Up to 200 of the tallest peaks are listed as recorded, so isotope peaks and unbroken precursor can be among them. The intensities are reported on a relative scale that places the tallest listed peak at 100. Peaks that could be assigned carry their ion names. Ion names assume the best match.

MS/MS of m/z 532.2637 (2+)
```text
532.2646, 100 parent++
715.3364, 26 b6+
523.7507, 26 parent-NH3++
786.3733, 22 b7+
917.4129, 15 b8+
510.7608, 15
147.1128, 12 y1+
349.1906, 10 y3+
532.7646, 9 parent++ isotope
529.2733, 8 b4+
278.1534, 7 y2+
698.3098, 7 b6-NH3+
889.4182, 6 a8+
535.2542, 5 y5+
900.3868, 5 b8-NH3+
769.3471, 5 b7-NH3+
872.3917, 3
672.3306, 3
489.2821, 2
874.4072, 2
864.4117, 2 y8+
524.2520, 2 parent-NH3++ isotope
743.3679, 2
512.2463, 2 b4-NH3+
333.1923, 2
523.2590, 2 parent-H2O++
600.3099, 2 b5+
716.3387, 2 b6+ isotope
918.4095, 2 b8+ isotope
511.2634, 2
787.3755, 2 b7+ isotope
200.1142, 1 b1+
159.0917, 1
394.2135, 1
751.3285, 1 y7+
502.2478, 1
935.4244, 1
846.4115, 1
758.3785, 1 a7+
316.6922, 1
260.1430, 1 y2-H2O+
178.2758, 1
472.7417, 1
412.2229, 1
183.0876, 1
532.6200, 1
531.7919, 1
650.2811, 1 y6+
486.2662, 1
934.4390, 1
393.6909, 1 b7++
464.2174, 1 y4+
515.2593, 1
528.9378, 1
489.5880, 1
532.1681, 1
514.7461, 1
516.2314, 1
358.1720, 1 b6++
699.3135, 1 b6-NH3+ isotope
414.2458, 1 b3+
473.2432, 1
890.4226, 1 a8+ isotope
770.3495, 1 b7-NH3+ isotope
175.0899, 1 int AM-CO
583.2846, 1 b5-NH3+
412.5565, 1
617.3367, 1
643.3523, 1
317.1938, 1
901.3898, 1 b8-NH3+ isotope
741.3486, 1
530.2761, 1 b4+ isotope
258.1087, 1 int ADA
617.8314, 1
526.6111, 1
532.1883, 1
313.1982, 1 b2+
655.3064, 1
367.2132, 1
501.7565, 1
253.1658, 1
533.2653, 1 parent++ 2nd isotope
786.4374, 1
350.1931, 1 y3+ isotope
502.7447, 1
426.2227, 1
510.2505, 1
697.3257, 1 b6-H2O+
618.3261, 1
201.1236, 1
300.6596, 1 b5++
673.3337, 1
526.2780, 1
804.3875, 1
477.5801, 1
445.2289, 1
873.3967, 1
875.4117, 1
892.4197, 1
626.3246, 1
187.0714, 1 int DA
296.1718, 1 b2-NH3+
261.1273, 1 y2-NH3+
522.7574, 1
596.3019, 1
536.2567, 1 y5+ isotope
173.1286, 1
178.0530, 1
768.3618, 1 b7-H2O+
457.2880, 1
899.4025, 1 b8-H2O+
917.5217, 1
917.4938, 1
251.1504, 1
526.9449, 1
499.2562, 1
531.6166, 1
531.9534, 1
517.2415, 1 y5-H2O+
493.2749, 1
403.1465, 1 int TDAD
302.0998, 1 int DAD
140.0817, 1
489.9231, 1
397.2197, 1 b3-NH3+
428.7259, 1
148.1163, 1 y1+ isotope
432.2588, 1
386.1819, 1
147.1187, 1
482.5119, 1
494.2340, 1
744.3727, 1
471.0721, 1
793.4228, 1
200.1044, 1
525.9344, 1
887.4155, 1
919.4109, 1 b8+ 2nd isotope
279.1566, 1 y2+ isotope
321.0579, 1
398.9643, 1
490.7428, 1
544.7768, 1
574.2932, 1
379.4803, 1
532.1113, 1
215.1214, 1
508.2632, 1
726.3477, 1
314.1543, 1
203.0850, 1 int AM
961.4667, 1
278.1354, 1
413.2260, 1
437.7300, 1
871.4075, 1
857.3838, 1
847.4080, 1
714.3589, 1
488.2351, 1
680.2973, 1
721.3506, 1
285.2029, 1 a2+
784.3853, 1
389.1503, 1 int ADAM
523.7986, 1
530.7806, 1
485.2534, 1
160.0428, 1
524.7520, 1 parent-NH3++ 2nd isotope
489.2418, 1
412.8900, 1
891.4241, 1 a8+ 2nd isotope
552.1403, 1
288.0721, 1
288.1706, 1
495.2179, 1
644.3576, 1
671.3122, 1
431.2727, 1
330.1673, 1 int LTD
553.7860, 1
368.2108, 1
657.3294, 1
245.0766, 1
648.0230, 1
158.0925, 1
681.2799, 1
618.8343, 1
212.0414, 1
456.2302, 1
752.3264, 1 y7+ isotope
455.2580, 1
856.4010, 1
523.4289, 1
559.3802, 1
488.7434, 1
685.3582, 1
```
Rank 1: [Carbamyl]-RLTDADAMK (fairly high, 85%)
Intensity explained: 81%
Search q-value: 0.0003
Measured neutral mass: 1062.513 Da
Residues whose order the peaks leave open: none

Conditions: The study covers Homo sapiens and Mus musculus. Proteins were cut into peptides with trypsin. Acquisition details: instrument Orbitrap Fusion Lumos, fragmentation HCD.